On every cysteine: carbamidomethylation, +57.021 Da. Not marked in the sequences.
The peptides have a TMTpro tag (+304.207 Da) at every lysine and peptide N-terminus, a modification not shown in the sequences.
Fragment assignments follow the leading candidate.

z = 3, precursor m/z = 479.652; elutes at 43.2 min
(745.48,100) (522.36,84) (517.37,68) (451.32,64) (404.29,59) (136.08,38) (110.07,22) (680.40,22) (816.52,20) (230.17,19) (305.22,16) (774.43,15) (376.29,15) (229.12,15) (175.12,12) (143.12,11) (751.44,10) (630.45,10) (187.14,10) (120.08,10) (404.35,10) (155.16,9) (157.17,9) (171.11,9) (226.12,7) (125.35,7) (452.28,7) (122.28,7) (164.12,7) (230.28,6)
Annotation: 451.32 y1 +K; 522.36 y2 +A; 404.29 b1 +V; 517.37 b2 +I; 630.45 b3 +L; 745.48 b4 +D; 816.52 b5 +A; 452.28 y6-NH3++; 376.29 a1; 143.12 int(AV-CO); 171.11 int(AV); 229.12 int(LD); 305.22 whole tag
Proposed peptide: VILDAVAK, probability 0.99
Chemical formula: C54[13C]14H119N11[15N]4O17 | Explained intensity: 69% | Bond coverage: 7 of 7 | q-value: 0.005 | Organism: Mus musculus | Order not shown by the fragments: none

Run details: Sample origin: Mus musculus. Sample conditions: material: medial prefrontal cortex. Enzyme: trypsin. MS instrument: Orbitrap Fusion Lumos.